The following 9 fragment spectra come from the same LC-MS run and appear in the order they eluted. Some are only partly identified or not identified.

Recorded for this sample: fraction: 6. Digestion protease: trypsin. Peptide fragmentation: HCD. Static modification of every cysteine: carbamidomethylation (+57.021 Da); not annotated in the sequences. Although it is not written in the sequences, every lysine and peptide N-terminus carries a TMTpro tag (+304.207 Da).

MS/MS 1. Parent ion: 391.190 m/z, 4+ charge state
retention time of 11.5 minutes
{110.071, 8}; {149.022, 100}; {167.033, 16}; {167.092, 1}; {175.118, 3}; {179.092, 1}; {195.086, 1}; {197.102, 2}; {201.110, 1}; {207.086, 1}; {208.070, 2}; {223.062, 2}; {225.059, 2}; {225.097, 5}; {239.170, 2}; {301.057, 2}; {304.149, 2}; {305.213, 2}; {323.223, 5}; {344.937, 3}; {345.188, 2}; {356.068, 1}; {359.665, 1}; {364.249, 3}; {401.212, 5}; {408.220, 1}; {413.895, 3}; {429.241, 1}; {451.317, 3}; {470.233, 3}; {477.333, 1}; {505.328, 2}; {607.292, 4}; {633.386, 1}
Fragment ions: y1 at 175.118, y3 at 401.212, y3 2+ at 201.110, b5 2+ at 429.241, y4-H3PO4 at 470.233, y5-H3PO4 at 607.292, y5-H3PO4 2+ at 304.149, a1 at 364.249, Imm-H at 110.071, cleaved tag at 305.213
Candidate: SHSIQHS[Phospho]PER (prob. 50%)
Precursor neutral mass: 1560.731 Da

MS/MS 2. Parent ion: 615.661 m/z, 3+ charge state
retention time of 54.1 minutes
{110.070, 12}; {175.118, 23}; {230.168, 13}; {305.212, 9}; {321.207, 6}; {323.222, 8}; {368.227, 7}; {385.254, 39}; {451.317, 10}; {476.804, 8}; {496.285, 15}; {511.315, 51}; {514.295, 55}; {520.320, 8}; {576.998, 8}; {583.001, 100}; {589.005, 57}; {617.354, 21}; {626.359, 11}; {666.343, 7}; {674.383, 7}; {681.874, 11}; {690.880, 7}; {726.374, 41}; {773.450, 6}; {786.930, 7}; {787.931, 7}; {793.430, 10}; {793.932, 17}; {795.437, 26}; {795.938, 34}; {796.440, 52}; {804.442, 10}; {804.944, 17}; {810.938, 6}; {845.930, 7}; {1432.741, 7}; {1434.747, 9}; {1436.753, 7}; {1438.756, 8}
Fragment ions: y1 at 175.118, y3 at 385.254, y4 at 514.295, y6 at 726.374, b3 2+ at 476.804, b6 2+ at 666.343, y3-NH3 at 368.227, y4-H2O at 496.285, b4-H3PO4 2+ at 511.315, b6-H3PO4 2+ at 617.354, b7-H3PO4 2+ at 681.874, p-H3PO4 3+ at 583.001, cleaved tag at 305.212
Candidate: SKQS[Phospho]PDEPLR (prob. 98%)
Formula: C64[13C]14H132N17[15N]4O27P | Backbone bonds with an ion: 5 of 9 | Precursor neutral mass: 1843.961 Da | Order not fixed by the main ion series: S1-Q3, P5-D6, P8-L9

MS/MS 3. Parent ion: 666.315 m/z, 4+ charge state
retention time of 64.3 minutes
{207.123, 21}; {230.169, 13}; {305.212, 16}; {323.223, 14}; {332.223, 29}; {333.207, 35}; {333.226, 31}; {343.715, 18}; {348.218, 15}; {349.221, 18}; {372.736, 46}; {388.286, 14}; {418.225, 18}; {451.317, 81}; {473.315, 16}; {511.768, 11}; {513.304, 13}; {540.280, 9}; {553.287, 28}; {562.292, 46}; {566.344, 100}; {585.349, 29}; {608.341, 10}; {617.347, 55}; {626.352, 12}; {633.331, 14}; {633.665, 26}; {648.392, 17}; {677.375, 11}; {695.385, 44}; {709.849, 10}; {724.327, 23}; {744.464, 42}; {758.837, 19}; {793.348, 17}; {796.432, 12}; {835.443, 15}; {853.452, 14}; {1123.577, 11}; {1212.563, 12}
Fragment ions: y1 at 451.317, y2 at 566.344, y3 at 695.385, y4 at 796.432, y5 at 853.452, b9 2+ at 724.327, y3-H2O at 677.375, y5-H2O at 835.443, y5-H2O 2+ at 418.225, b4-H3PO4 at 744.464, b4-H3PO4 2+ at 372.736, b6-H3PO4 2+ at 511.768, b7-H3PO4 at 1123.577, b7-H3PO4 2+ at 562.292, b10-H2O 2+ at 758.837, cleaved tag at 305.212
Candidate: SRLT[Phospho]PT[Phospho]TPESSSTGTEDK (prob. 55%); else SRLT[Phospho]PTT[Phospho]PESSSTGTEDK (prob. 25%); else S[Phospho]RLTPT[Phospho]TPESSSTGTEDK (prob. 15%); else S[Phospho]RLTPTT[Phospho]PESSSTGTEDK (prob. 5%)
Positional isomers that this scan does not fully resolve.
Precursor neutral mass: 2661.231 Da

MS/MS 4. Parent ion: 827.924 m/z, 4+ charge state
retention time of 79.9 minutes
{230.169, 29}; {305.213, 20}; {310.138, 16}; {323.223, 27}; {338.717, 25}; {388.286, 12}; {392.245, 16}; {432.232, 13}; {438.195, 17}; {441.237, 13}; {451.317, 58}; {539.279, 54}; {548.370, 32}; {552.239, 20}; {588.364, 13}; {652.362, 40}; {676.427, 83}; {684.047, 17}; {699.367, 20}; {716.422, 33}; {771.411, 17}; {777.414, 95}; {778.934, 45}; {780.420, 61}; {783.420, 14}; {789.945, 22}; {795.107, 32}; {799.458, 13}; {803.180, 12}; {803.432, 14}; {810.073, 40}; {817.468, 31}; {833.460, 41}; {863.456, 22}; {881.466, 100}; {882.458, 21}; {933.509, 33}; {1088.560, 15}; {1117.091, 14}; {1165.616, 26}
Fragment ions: y1 at 451.317, y3 at 676.427, y3 2+ at 338.717, y5 at 933.509, y16 3+ at 810.073, b1 at 392.245, b2 at 539.279, b3 at 652.362, b4 at 780.420, b5 at 881.466, y9-H3PO4 2+ at 789.945, y10-H3PO4 2+ at 833.460, y15-H3PO4 2+ at 1117.091, y16-H3PO4 2+ at 1165.616, b3-CH4SO at 588.364, b4-CH4SO at 716.422, b5-CH4SO at 817.468, b5-H2O at 863.456, p-H3PO4 4+ at 803.432, internal-PPD at 310.138, internal-PPDQ at 438.195, internal-PPDQN at 552.239, cleaved tag at 305.213
Candidate: SM[Oxidation]LQTPPDQNLSGSKS[Phospho]PCPQK (prob. 80%); else SM[Oxidation]LQTPPDQNLSGS[Phospho]KSPCPQK (prob. 15%)
Positional isomers that this scan does not fully resolve.
Precursor neutral mass: 3307.667 Da

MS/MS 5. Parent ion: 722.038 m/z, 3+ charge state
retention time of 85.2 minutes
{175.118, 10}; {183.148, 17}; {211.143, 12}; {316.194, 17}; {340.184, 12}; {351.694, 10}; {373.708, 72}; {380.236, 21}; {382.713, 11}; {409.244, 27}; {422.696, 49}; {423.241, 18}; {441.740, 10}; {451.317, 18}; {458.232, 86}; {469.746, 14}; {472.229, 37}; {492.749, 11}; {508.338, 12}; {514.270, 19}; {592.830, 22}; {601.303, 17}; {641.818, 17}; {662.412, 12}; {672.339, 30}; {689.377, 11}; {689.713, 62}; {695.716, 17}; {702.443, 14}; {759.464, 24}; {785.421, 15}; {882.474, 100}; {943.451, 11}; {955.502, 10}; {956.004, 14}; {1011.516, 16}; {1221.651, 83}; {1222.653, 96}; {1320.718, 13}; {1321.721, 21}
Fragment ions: y1 at 175.118, y4 at 514.270, y5 at 601.303, y6 at 672.339, y7 at 785.421, y8 at 882.474, y8 2+ at 441.740, y9 at 1011.516, y11 at 1221.651, y12 at 1320.718, b4 2+ at 422.696, b5 at 943.451, b5 2+ at 472.229, b8 2+ at 641.818, b3-H3PO4 2+ at 316.194, b4-H3PO4 2+ at 373.708, b5-H3PO4 2+ at 423.241, b8-H3PO4 2+ at 592.830, p-H3PO4 3+ at 689.377, internal-PL-CO at 183.148, internal-PL at 211.143, internal-PLE at 340.184, y11 iso1 at 1222.653
Candidate: RTS[Phospho]DVPLEPLASPNQR (prob. 80%); else RT[Phospho]SDVPLEPLASPNQR (prob. 20%)
Positional isomers that this scan does not fully resolve.
Precursor neutral mass: 2163.092 Da

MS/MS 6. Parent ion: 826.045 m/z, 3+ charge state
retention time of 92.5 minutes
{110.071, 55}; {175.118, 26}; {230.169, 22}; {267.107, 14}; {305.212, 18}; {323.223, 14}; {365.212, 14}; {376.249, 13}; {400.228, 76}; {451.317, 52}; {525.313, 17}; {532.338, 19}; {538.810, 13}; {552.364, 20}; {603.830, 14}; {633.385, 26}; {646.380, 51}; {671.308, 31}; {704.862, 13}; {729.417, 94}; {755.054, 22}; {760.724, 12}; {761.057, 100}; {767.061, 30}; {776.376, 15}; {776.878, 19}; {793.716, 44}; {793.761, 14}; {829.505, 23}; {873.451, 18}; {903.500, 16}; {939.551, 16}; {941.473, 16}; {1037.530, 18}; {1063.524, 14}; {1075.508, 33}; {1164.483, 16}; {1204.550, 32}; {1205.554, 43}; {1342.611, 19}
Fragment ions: y1 at 175.118, y3 at 400.228, b3 at 532.338, b4 at 646.380, b7 at 1037.530, y8-H3PO4 at 873.451, y10-H3PO4 at 1075.508, y11-H3PO4 at 1204.550, y12-H3PO4 2+ at 671.308, y14-H3PO4 2+ at 776.376, b5-H3PO4 at 729.417, b7-H3PO4 at 939.551, b8-H3PO4 2+ at 538.810, internal-HE at 267.107, Imm-H at 110.071, cleaved tag at 305.212, y14-H3PO4 2+ iso1 at 776.878, y11-H3PO4 iso1 at 1205.554
Candidate: GGLNT[Phospho]PLHESDFSGVT[Phospho]PQR (prob. 30%); else GGLNT[Phospho]PLHESDFS[Phospho]GVTPQR (prob. 25%)
Positional isomers that this scan does not fully resolve.
Precursor neutral mass: 2475.113 Da

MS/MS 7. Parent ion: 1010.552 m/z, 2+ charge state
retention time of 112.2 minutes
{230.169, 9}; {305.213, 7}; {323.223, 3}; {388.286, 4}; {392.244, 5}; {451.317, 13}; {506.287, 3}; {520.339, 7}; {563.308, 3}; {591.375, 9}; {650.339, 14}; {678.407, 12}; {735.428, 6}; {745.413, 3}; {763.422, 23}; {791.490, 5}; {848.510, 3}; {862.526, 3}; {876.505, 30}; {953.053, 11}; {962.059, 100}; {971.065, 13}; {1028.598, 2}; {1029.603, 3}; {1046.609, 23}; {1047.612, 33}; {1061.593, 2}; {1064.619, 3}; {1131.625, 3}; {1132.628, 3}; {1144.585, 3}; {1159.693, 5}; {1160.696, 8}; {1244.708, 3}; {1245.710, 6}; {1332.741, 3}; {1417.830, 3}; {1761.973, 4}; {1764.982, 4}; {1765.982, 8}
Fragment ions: y1 at 451.317, y8 at 1144.585, b1 at 392.244, b2 at 506.287, b3 at 563.308, b4 at 650.339, b5 at 763.422, b6 at 876.505, b9 at 1131.625, b10 at 1244.708, y2-H3PO4 at 520.339, y3-H3PO4 at 591.375, y4-H3PO4 at 678.407, y5-H3PO4 at 791.490, y6-H3PO4 at 862.526, y8-H3PO4 at 1046.609, y9-H3PO4 at 1159.693, b5-H2O at 745.413, a5 at 735.428, a6 at 848.510, cleaved tag at 305.213, b9 iso1 at 1132.628
Candidate: SNGSILPSALSAS[Phospho]K (prob. 98%)
Formula: C72[13C]14H149N18[15N]4O30P | Backbone bonds with an ion: 9 of 13 | Precursor neutral mass: 2019.089 Da | Order not fixed by the main ion series: P7-A9, S11-S13

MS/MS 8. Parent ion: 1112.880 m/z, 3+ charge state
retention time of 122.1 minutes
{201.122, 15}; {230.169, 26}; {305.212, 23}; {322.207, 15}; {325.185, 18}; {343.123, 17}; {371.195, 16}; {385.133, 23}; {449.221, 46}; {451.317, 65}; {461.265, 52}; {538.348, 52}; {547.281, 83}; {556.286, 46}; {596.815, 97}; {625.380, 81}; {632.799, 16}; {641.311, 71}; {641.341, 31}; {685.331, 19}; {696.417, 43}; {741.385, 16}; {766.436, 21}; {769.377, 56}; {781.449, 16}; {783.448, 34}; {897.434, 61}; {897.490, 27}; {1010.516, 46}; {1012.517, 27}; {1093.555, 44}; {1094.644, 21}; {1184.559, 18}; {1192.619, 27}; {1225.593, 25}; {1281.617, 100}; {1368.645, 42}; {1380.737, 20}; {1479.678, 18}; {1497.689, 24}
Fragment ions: y1 at 451.317, y2 at 538.348, y3 at 625.380, y4 at 696.417, y5 at 783.448, y6 at 897.490, y7 at 1012.517, y9 at 1184.559, y10 at 1281.617, y10 2+ at 641.311, y11 at 1368.645, y12 at 1497.689, b4 at 769.377, b5 at 897.434, b6 at 1010.516, b10 at 1380.737, y10-NH3 2+ at 632.799, y12-H2O at 1479.678, b2-H3PO4 at 461.265, b7-H2O at 1093.555, b8-H2O at 1192.619, a4 at 741.385, internal-TV at 201.122, internal-PGDD at 385.133, cleaved tag at 305.212
Candidate: SS[Phospho]PLQLTVAVSGDTVESPGDDNSASSK (prob. 75%); else S[Phospho]SPLQLTVAVSGDTVESPGDDNSASSK (prob. 20%)
Positional isomers that this scan does not fully resolve.
Precursor neutral mass: 3335.618 Da

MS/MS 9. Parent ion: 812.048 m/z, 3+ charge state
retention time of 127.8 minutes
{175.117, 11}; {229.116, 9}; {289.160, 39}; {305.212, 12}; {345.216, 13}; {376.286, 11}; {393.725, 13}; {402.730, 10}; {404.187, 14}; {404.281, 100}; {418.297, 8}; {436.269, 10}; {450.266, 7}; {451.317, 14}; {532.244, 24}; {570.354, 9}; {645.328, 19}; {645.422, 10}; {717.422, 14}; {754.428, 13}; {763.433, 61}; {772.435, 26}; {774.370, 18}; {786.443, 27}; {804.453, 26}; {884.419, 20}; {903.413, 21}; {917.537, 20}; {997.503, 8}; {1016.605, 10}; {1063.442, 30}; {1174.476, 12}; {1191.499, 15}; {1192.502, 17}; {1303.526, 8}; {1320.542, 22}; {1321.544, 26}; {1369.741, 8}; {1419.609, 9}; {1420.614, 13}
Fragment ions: y1 at 175.117, y2 at 289.160, y3 at 404.187, y4 at 532.244, y5 at 645.328, y6 at 774.370, y7 at 903.413, y8 at 1063.442, y9 at 1191.499, y10 at 1320.542, y11 at 1419.609, b1 at 404.281, y9-NH3 at 1174.476, y10-NH3 at 1303.526, b3-H3PO4 at 570.354, b4-H3PO4 at 717.422, b5-H3PO4 at 804.453, b5-H2O at 884.419, b6-H3PO4 at 917.537, b6-H2O at 997.503, b7-H3PO4 at 1016.605, a1 at 376.286, internal-VE at 229.116, cleaved tag at 305.212, y9 iso1 at 1192.502, y10 iso1 at 1321.544, y11 iso1 at 1420.614
Candidate: VPS[Phospho]FSIVEQCEEIQDNR (prob. 98%)
Formula: C94[13C]7H162N25[15N]2O38PS | Backbone bonds with an ion: 12 of 16 | Precursor neutral mass: 2433.122 Da | Order not fixed by the main ion series: P2-I6